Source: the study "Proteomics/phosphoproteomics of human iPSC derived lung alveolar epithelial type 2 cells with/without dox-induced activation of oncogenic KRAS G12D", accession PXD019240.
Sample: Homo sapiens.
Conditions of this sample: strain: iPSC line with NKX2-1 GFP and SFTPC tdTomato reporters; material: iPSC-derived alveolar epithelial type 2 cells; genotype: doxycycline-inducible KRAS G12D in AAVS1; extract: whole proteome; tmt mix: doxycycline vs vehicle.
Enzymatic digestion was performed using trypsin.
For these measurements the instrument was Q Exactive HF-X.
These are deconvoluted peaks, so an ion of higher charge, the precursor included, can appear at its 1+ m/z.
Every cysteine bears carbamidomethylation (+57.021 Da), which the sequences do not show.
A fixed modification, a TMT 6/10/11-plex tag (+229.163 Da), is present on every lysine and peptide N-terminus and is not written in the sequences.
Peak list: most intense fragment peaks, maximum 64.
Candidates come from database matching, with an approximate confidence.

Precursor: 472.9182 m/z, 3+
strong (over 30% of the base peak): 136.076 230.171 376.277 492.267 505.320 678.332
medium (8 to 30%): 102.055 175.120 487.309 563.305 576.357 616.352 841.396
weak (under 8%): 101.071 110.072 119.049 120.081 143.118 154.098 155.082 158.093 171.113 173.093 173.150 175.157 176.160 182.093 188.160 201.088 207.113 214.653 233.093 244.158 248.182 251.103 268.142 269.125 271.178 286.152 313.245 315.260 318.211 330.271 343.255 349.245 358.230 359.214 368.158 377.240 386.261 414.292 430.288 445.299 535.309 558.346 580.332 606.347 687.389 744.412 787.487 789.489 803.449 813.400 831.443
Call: FDADYAEK
Chance of being right: 0.99
PTMs: only the fixed ones | Formula: C59[13C]8H99N11[15N]2O20 | Monoisotopic mass: 1415.7338 Da | Error: -0.8 ppm | Measured neutral mass: 1415.733 Da | Order not fixed by the main ion series: none
What each peak is: y1 (376.28); y2 (505.32); y3 (576.36); b1 (377.24); b2 (492.27); b3 (563.31); b4 (678.33); b5 (841.40); y2-H2O (487.31); y2-H2O++ (244.16); y3-H2O (558.35); a1 (349.25); a3 (535.31); a5 (813.40); internal AE-CO (173.09); internal AE (201.09); imm E (102.06); imm F (120.08); imm Y (136.08); whole tag (230.17)